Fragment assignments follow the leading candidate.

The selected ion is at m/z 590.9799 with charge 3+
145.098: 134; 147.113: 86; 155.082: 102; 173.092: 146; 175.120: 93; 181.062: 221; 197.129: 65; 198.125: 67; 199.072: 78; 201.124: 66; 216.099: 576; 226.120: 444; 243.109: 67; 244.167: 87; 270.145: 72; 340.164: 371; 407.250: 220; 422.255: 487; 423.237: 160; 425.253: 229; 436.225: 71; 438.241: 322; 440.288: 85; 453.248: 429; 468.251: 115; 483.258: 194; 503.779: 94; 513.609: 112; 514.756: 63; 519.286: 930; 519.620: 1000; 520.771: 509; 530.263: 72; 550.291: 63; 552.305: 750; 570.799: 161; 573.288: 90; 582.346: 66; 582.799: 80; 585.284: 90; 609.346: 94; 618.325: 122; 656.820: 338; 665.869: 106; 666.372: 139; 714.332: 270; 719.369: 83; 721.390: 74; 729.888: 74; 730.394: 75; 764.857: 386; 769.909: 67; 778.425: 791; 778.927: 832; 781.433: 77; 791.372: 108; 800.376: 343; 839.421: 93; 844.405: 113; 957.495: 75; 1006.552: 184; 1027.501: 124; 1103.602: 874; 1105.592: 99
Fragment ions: 147.113 -> y1, 781.433 -> y6, 1006.552 -> y8, 503.779 -> y8^2+, 1103.602 -> y9, 552.305 -> y9^2+, 665.869 -> y11^2+, 778.425 -> y13^2+, 519.286 -> y13^3+, 216.099 -> b2, 721.390 -> y12-NH3^2+, 769.909 -> y13-NH3^2+, 199.072 -> b2-NH3, 340.164 -> int(PQN), 453.248 -> int(PQNL), 519.620 -> y13^3+ M+1, 666.372 -> y11^2+ M+1, 778.927 -> y13^2+ M+1
Possible identities:
* SQPQNLPPQQAH[+57.0215]QLK | likely, 70%
* other | long shot, 30%
Neutral mass: 1769.918 Da

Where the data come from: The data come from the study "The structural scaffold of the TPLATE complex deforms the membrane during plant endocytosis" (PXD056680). In terms of species, the sample is from Arabidopsis thaliana. The protease used was trypsin.